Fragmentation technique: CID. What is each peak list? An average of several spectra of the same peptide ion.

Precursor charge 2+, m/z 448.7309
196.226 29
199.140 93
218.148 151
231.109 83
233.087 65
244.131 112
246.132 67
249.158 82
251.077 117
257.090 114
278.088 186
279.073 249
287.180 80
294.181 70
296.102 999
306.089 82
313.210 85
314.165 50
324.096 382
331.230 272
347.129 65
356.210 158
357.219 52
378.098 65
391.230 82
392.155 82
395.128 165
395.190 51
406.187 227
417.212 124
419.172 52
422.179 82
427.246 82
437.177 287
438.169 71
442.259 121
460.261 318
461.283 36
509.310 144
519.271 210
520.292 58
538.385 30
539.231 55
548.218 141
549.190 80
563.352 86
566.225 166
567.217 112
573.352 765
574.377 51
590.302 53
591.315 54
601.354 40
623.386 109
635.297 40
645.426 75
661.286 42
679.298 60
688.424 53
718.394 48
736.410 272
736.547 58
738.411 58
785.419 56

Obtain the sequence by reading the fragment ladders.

Precursor at m/z 448.7309 and 2+, hence neutral mass 895.447 Da.

y ladder (C-terminus first), start = water + proton (19.018):
y2 218.148: +199.130 = a gap that fits A + K (order open)
y3 331.230: +113.082 = L/I
y4 460.261: +129.031 = E
y5 573.352: +113.091 = L/I
y6 736.410: +163.058 = Y
Delta mass, final y ion to intact peptide (MH+): 160.04 = a gap that fits C + G (order open)

b-ion ladder, read starting at the N-terminus, from a single proton (1.007):
b? 324.096: +323.089 = a gap that this step does not resolve
b? 437.177: +113.081 = L/I
b? 566.225: +129.048 = E
b? 679.298: +113.073 = L/I
(MH+ - H2O) less the final b ion: 199.15 = a gap that fits A + K (order open)

Together the steps give [160.04 Da]YLEL[199.130 Da], with each open stretch written as its mass. Read L as L or I.

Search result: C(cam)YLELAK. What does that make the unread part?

C(cam) weighs 160.031, for the gap of 160.04.
AK weighs 199.132, for the gap of 199.130.
Calculated mass 895.447 Da; observed 895.447 Da.

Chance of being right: 0.99
Interpreted peaks: 218.148 y2; 331.230 y3; 460.261 y4; 573.352 y5; 287.180 y5²⁺; 736.410 y6; 324.096 b2; 437.177 b3; 566.225 b4; 679.298 b5; 442.259 y4-H2O; 718.394 y6-H2O; 306.089 b2-H2O; 419.172 b3-H2O; 548.218 b4-H2O; 661.286 b5-H2O; 296.102 a2; 314.165 internal ELA; 356.210 internal LEL; 406.187 internal YLE; 427.246 internal LELA; 519.271 internal YLEL; 357.219 internal LEL 13C